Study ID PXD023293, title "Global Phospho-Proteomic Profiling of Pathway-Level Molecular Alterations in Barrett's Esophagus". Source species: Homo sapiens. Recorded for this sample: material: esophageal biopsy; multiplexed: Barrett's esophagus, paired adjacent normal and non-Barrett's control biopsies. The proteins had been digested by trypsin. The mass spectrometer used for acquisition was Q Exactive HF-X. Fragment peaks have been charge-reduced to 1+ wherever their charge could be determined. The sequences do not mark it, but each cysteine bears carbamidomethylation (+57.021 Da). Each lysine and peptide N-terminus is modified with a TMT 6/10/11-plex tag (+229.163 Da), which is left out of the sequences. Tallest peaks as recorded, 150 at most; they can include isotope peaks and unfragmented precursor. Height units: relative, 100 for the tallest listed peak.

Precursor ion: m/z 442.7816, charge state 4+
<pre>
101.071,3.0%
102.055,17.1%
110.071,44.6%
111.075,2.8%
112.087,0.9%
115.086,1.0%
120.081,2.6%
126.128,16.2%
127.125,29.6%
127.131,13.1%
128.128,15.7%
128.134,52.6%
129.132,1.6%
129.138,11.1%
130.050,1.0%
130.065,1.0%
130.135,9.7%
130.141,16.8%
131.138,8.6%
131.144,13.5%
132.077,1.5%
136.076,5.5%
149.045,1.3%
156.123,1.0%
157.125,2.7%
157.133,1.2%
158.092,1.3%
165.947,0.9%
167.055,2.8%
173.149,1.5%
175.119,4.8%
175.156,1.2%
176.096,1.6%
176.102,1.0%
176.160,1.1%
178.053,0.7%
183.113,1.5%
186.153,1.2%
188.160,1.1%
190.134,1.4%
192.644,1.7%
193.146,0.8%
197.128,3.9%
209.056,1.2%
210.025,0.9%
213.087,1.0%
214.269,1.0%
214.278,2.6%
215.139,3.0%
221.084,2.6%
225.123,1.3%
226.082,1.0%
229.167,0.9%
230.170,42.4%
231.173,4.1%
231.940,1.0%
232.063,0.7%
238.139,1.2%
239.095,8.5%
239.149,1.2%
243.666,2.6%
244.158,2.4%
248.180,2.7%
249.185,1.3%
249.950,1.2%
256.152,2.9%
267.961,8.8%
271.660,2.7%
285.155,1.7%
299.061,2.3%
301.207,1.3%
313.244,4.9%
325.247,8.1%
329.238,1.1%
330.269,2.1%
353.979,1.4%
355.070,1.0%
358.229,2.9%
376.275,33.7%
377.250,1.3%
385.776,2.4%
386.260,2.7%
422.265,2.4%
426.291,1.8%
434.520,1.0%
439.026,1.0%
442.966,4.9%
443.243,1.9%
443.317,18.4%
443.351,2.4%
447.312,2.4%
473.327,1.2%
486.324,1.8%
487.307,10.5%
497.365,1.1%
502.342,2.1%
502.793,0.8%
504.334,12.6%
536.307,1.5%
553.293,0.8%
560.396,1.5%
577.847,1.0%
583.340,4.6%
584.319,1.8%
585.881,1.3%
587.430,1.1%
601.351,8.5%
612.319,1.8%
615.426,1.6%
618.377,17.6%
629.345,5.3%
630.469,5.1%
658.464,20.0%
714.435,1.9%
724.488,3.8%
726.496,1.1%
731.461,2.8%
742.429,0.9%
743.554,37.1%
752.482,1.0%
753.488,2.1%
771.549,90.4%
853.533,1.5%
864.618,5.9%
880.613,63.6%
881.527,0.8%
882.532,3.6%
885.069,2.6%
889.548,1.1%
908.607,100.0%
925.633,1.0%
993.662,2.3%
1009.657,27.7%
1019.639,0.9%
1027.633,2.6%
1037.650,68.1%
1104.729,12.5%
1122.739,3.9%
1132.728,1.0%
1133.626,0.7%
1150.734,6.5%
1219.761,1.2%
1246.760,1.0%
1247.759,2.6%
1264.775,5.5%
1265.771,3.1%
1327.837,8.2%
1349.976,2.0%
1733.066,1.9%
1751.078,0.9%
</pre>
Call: AKLHELNQK, probability 99%
Mods: only the fixed ones; Calculated mass: 1767.0975 Da; Explained intensity: 77%; Cleavages seen: 8 of 8; From protein: Spectrin alpha chain, non-erythrocytic 1 (SPTAN1, Q13813); Species: Homo sapiens; Order taken from the database: none
Interpreted peaks: [(376.275, "y1"), (504.334, "y2"), (618.377, "y3"), (731.461, "y4"), (301.207, "b1"), (658.464, "b2"), (771.549, "b3"), (908.607, "b4"), (1037.650, "b5"), (1150.734, "b6"), (1264.775, "b7"), (422.265, "b7(3+)"), (486.324, "y2-H2O"), (487.307, "y2-NH3"), (244.158, "y2-NH3(2+)"), (601.351, "y3-NH3"), (714.435, "y4-NH3"), (1019.639, "b5-H2O"), (1132.728, "b6-H2O"), (1246.760, "b7-H2O"), (1247.759, "b7-NH3"), (630.469, "a2"), (743.554, "a3"), (880.613, "a4"), (1009.657, "a5"), (1122.739, "a6"), (101.071, "Imm-Q"), (102.055, "Imm-E"), (110.071, "Imm-H"), (230.170, "tag ion"), (126.128, "reporter"), (127.125, "reporter"), (127.131, "reporter"), (128.128, "reporter"), (128.134, "reporter"), (129.132, "reporter"), (129.138, "reporter"), (130.135, "reporter"), (130.141, "reporter"), (131.138, "reporter"), (131.144, "reporter"), (111.075, "Imm-H+i"), (231.173, "tag ion+i"), (1265.771, "b7+i")]